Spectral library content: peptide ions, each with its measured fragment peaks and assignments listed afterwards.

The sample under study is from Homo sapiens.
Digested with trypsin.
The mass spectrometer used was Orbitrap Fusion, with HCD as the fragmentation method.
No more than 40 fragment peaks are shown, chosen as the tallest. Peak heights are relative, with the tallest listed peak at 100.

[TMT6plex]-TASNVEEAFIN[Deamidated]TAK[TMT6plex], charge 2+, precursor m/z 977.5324
1797.934 | 14
1796.923 | 11
1795.931 | 5
1725.896 | 4
1552.818 | 5 <y12>
1406.700 | 39 <b11>
1388.676 | 5
1351.721 | 5 <y10>
1291.672 | 24 <b10>
1252.666 | 10 <y9>
1178.589 | 32 <b9>
1123.619 | 8 <y8>
1031.519 | 28 <b8>
994.576 | 13 <y7>
968.525 | 19 <prec-18(2+)>
960.484 | 28 <b7>
955.525 | 6
932.488 | 6 <a7>
923.544 | 12 <y6>
831.441 | 21 <b6>
776.472 | 16 <y5>
702.398 | 19 <b5>
674.402 | 8 <a5>
663.387 | 53 <y4>
603.330 | 20 <b4>
548.360 | 100 <y3>
489.287 | 10 <b3>
447.312 | 16 <y2>
402.254 | 11 <b2>
376.275 | 25 <y1>
331.218 | 13 <b1>
303.223 | 4 <a1>
248.180 | 7
230.170 | 40 <whole tag>
176.159 | 4
173.460 | 12
173.149 | 4
138.055 | 6
108.670 | 6
108.614 | 5
ID confidence: firm, 99%

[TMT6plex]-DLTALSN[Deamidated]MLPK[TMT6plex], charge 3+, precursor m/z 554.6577
1076.550 | 15 <b8>
1058.540 | 3 <b8-18>
1048.556 | 3 <a8>
945.509 | 30 <b7>
919.511 | 3 <y6>
879.452 | 3
832.406 | 4
831.403 | 4
830.484 | 8 <b6>
812.471 | 5 <b6-18>
801.430 | 4
766.423 | 4
743.451 | 20 <b5>
715.457 | 4 <a5>
710.362 | 3
698.441 | 5
675.388 | 6
630.366 | 52 <b4>
602.372 | 3 <a4>
586.413 | 14 <y3>
559.331 | 10 <b3>
541.321 | 3 <b3-18>
532.324 | 3
473.328 | 100 <y2>
472.326 | 5
458.281 | 3 <b2>
433.296 | 4
376.275 | 25 <y1>
372.228 | 4
306.681 | 3
272.172 | 6
248.180 | 4
237.168 | 20 <y2(2+)>
230.170 | 10 <whole tag>
219.080 | 3
173.456 | 3
149.546 | 5
120.081 | 6
110.071 | 5
104.053 | 4 <M immonium>
ID confidence: firm, 99%

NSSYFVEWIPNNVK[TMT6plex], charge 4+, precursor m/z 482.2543
800.483 | 20 <y5>
783.455 | 9 <y5-17>
703.432 | 6 <y4>
686.403 | 4 <y4-17>
599.245 | 5 <b5>
589.387 | 10 <y3>
587.370 | 5
586.353 | 4
475.344 | 12 <y2>
452.177 | 4 <b4>
434.167 | 9 <b4-18>
400.744 | 12 <y5(2+)>
392.231 | 6 <y5-17(2+)>
383.718 | 6
376.275 | 100 <y1>
363.166 | 4
326.145 | 17 <internal PNN>
316.129 | 6 <internal EW>
309.119 | 6
298.150 | 4
298.119 | 4 <internal EW-18>
288.134 | 5 <internal EW-28>
272.175 | 7
271.103 | 12 <b3-18>
253.093 | 4
248.180 | 4
230.170 | 12 <whole tag>
212.103 | 18 <internal PN>
202.082 | 9 <b2>
187.086 | 3
174.087 | 3 <a2>
173.455 | 4
167.081 | 4
159.091 | 16 <W immonium>
149.551 | 9
149.543 | 5
149.537 | 4
136.075 | 5 <Y immonium>
120.081 | 14 <F immonium>
102.055 | 6 <E immonium>
ID confidence: firm, 99%

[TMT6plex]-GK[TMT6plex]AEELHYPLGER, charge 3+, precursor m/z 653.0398
1113.576 | 16 <y9>
1086.652 | 13 <b6>
1046.547 | 32
984.524 | 14 <y8>
973.569 | 14 <b5>
917.506 | 13
903.429 | 12
900.988 | 100
900.485 | 71
899.986 | 27
891.984 | 14
871.442 | 22 <y7>
850.416 | 20
844.425 | 22
788.465 | 15
757.383 | 21
734.384 | 36 <y6>
731.342 | 38
717.423 | 12
693.893 | 31 <b8(2+)>
679.893 | 15
651.343 | 33
647.693 | 24 <prec-17(3+) M+1>
647.365 | 17 <prec-17(3+)>
647.030 | 11 <prec-18(3+)>
612.363 | 71 <b7(2+)>
598.363 | 27
571.320 | 65 <y5>
554.293 | 11 <y5-17>
543.831 | 33 <b6(2+)>
487.290 | 37 <b5(2+)>
473.292 | 11
436.225 | 11 <y7(2+)>
422.768 | 14 <b4(2+)>
248.180 | 68
233.131 | 17
230.170 | 29 <whole tag>
175.119 | 38 <y1>
173.460 | 43
110.071 | 38 <H immonium>
ID confidence: good, 90%